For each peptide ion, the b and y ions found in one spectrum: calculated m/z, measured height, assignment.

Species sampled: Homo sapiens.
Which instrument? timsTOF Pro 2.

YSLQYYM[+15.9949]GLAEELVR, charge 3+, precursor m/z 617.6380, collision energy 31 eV
274.187 39 y2
387.271 47 y3
492.245 57 b4
516.314 40 y4
517.271 50 y9^2+
598.803 50 y10^2+
645.357 57 y5
655.309 36 b5
716.394 72 y6
818.372 100 b6
829.478 51 y7
886.499 76 y8
1022.429 30 b8
1033.535 19 y9
1196.598 41 y10

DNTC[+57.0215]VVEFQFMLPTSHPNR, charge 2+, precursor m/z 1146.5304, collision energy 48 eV
331.125 56 b3
386.215 41 y3
491.155 48 b4
523.274 53 y4
590.224 35 b5
610.306 37 y5
689.292 34 b6
808.406 64 y7
818.335 50 b7
921.490 54 y8
965.403 57 b8
1052.531 100 y9
1093.462 39 b9
1474.726 32 y12

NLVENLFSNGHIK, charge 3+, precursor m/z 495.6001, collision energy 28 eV
327.203 51 b3
397.256 70 y3
401.714 81 y7^2+
456.245 66 b4
515.277 91 y9^2+
568.320 51 y5
570.288 79 b5
579.799 38 y10^2+
629.333 100 y11^2+
655.352 99 y6
683.372 48 b6
802.421 40 y7
915.505 53 y8
1029.548 31 y9

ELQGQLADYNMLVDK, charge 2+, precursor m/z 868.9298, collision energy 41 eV
262.140 75 y2
361.208 52 y3
371.193 91 b3
428.214 50 b4
474.292 100 y4
556.273 72 b5
605.333 17 y5
669.357 66 b6
740.394 10 b7
855.421 17 b8
882.439 67 y7
997.466 53 y8
1068.503 47 y9
1181.587 25 y10
1309.646 48 y11
1366.667 48 y12
1494.726 49 y13